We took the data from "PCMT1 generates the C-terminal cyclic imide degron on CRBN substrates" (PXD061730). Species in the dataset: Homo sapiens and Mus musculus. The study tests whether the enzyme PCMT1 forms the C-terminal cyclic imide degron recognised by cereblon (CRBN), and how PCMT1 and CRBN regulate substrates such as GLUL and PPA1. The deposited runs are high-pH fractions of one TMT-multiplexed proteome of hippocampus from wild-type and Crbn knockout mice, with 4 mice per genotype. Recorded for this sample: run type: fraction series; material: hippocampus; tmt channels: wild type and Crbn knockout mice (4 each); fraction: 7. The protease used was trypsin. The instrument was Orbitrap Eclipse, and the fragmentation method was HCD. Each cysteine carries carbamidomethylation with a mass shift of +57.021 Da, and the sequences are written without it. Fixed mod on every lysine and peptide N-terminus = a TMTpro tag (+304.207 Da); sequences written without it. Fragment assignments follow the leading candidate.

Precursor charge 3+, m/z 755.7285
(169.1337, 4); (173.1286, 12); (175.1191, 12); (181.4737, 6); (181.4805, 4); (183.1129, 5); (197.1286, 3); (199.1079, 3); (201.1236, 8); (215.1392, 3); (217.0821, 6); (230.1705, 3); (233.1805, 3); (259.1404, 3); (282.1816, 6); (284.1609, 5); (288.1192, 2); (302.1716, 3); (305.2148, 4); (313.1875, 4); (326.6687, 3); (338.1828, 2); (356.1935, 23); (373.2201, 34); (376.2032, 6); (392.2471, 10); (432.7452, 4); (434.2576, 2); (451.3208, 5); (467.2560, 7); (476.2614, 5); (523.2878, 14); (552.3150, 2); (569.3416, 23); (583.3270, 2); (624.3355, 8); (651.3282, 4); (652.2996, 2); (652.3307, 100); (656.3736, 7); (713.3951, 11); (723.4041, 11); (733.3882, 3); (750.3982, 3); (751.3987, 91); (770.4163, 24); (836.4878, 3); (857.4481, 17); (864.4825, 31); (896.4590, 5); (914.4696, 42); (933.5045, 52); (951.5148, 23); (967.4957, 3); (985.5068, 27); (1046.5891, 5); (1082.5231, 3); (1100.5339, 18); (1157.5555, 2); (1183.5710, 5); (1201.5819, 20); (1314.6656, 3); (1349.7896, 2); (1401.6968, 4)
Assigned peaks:
* 169.13 = internal PV-CO
* 173.13 = internal LS-CO
* 175.12 = y1+
* 183.11 = internal LS-H2O
* 197.13 = internal PV
* 199.11 = internal PT
* 201.12 = internal LS
* 215.14 = internal IT
* 217.08 = internal TD
* 259.14 = y2-NH3+
* 284.16 = internal SPV
* 288.12 = internal TDA
* 302.17 = internal SIT
* 305.21 = cleaved tag
* 356.19 = y3-NH3+
* 373.22 = y3+
* 392.25 = b1+
* 523.29 = b2+
* 552.32 = y5-NH3+
* 569.34 = y5+
* 624.34 = a3+
* 652.33 = b3+
* 656.37 = y6+
* 713.40 = y7+
* 723.40 = a4+
* 733.39 = b4-H2O+
* 751.40 = b4+
* 770.42 = y8+
* 836.49 = a5+
* 857.45 = y9+
* 864.48 = b5+
* 896.46 = y10-H2O+
* 914.47 = y10+
* 933.50 = b6-H2O+
* 951.51 = b6+
* 967.50 = y11-H2O+
* 985.51 = y11+
* 1046.59 = b7-H2O+
* 1082.52 = y12-H2O+
* 1100.53 = y12+
* 1183.57 = y13-H2O+
* 1201.58 = y13+
* 1314.67 = y14+
* 1401.70 = y15+
Peptide: SMEVLSITDAGSGGSPVPTR 99%
Formula: C89[13C]7H162N24[15N]2O34S
Calculated mass: 2264.1643 Da
Matched intensity: 90%
Stretches of unproven order: P16-V17, P18-T19